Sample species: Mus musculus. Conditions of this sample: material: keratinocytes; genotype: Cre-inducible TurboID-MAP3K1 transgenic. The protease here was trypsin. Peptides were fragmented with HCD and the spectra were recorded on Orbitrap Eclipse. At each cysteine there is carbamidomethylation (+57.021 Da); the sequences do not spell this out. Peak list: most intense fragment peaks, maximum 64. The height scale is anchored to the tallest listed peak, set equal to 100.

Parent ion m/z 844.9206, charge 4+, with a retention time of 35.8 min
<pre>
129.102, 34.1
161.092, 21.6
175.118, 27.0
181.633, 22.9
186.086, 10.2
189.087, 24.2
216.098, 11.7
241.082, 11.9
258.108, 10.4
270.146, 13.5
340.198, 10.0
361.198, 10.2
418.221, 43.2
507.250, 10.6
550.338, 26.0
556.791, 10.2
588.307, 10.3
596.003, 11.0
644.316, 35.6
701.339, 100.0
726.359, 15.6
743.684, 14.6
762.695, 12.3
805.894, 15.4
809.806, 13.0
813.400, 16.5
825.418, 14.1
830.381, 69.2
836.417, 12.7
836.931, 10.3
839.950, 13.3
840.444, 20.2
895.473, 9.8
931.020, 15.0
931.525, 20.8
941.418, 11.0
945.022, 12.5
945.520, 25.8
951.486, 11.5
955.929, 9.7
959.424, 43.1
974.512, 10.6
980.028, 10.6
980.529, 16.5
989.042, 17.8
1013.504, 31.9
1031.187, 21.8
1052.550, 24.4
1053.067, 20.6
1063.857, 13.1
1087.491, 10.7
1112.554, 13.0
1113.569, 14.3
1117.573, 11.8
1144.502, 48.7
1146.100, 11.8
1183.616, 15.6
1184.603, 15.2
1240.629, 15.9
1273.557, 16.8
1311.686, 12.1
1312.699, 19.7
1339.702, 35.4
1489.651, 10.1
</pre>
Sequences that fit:
1. TSVGSRPQAEVAGVKGPGPISQEGQEEGPEGWR: almost certain, 99%
PTMs: none | Molecular formula: C143H226N44O51 | Intensity explained: 62% | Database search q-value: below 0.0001 | Protein: MICAL-like protein 2 (Micall2, Q3TN34) | Organism: Mus musculus | Residues the ladder does not order: T1-S2, V3-R6, P7-E10, K15-G18, P19-I20, S21-Q22, P29-E30
Peak identities: 161.092 a(2)+ | 175.118 y(1)+ | 186.086 internal GQ | 189.087 b(2)+ | 216.098 internal SQ | 258.108 internal QE | 270.146 b(3)-H2O+ | 340.198 internal KGPG | 361.198 y(2)+ | 418.221 y(3)+ | 507.250 b(10)++ | 556.791 b(11)++ | 588.307 b(6)+ | 644.316 y(5)+ | 701.339 y(6)+ | 830.381 y(7)+ | 839.950 b(18)++ | 840.444 b(18)++ isotope | 941.418 y(8)-H2O+ | 945.022 b(20)++ | 945.520 b(20)++ isotope | 959.424 y(8)+ | 980.028 b(21)-NH3++ | 980.529 b(21)-NH3++ isotope | 1013.504 b(10)+ | 1052.550 b(22)++ | 1087.491 y(9)+ | 1112.554 b(11)+ | 1144.502 y(10)+ | 1183.616 b(12)+ | 1240.629 b(13)+ | 1273.557 y(11)+ | 1339.702 b(14)+